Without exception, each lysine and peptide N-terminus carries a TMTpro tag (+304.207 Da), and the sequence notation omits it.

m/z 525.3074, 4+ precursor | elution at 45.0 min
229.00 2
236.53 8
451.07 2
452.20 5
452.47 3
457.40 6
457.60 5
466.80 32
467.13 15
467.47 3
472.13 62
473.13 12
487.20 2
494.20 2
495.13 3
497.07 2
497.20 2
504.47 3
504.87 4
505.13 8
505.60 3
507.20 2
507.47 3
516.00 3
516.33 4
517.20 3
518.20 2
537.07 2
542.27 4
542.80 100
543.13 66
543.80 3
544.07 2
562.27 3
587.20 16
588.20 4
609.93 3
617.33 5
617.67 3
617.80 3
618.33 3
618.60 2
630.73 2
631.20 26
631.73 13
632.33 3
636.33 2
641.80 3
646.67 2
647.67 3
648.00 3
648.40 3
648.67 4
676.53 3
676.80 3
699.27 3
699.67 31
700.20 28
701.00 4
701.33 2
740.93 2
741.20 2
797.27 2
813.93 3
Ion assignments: {"y4": 472.13, "y5": 587.20, "y6": 700.20, "y13++": 797.27, "b2": 505.13, "b8++": 631.20, "b9++": 699.67, "b9+++": 466.80, "b11+++": 542.80, "b2-H2O": 487.20, "y4 iso1": 473.13, "y5 iso1": 588.20}
Match: TVLQYRPVHIDPISR
Assignment confidence: 99%
Modified residues: only the fixed ones; Precursor error: -0.7 ppm; Organism: Homo sapiens; Observed mass: 2097.200 Da; Order not fixed by the main ion series: T1-V2, L3-V8, P12-R15

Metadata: Biological source: Homo sapiens. The study identifies regulators of human primed-to-naïve pluripotent stem cell reprogramming using a genome-wide CRISPR screen. The mass spectrometry part uses qPLEX-RIME to compare chromatin-bound interactors of the PRC1.3 subunit PCGF3 in primed cells, primed cells after 48 hours in 5i/L/A reprogramming medium, naïve cells and primed cells lacking PCGF3/5, multiplexed with TMT 16-plex. Sample conditions: material: pluripotent stem cell chromatin; extract: anti-PCGF3+5 chromatin immunoprecipitation (RIME). Protease: trypsin. Instrument used: Orbitrap Fusion Lumos. Fragmentation used: CID. Fragment masses are of low resolution, good to about 0.5 m/z.